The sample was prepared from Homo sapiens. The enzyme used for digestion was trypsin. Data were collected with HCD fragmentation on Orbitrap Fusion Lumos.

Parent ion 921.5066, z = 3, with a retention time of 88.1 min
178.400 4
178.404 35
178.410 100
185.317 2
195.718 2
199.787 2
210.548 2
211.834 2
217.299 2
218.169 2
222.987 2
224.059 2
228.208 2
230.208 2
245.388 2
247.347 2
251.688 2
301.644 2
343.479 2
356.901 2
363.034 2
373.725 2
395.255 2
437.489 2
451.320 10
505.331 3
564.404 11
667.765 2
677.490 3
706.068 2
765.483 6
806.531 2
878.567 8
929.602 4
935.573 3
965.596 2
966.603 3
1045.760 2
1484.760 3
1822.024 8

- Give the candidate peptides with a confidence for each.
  {"(tmtpro)-ISIFLSM(ox)QDEIETEEIIK(tmtpro)": 0.99}

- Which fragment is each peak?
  {"451.32": "y1", "564.40": "y2", "677.49": "y3", "806.53": "y4", "935.57": "y5", "505.33": "b2", "765.48": "b4", "878.57": "b5", "965.60": "b6", "1484.76": "b10", "395.26": "y4-NH3++"}